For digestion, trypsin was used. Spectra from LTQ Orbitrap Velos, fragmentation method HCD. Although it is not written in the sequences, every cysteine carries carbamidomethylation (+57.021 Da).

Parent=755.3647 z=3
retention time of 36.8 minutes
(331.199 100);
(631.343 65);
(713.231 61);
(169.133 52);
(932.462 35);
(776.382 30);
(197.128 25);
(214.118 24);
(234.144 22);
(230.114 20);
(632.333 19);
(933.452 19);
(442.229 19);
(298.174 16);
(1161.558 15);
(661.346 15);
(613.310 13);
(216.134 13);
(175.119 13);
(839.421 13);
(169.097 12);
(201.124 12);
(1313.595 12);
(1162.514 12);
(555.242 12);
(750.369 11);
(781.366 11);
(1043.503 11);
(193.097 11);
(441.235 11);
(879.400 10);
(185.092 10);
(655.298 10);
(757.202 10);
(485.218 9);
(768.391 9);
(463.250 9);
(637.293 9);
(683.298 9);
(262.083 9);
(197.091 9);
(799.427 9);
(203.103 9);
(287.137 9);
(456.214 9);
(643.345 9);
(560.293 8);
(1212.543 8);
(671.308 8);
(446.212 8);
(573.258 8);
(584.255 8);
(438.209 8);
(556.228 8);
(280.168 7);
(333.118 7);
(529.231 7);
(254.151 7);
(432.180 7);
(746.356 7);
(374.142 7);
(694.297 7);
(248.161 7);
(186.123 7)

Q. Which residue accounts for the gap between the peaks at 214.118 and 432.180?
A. The residue matching the gap of 218.062 is tryptophan (W) with dioxidation, residue mass 218.069.

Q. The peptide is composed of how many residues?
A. Peptide length = 21 residues.

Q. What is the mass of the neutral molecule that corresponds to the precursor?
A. The expression (m/z − 1.00728) × 3 evaluates to 2263.072 Da.

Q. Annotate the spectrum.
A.
a2	186.123
b2-NH3	197.091
b2	214.118
y2-H2O	216.134
y2	234.144
int. TQG	287.137
y3	331.199
b3	432.180
y4-NH3	442.229
b4	560.293
b5-H2O	613.310
y6-H2O	643.345
y6	661.346
b6	746.356
y7	776.382
y9	932.462
y10-NH3	1043.503
y11	1161.558

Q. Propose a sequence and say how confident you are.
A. VNW(diox)KADGNSVTQGVDTTQPSK, 85%; alternatively something unlisted, 15%

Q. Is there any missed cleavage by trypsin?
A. Total missed: 1 (after K4).

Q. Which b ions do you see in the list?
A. b2, b3, b4 and b6.

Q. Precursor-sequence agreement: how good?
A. Error in ppm: +0.3 (calculated m/z 755.3645).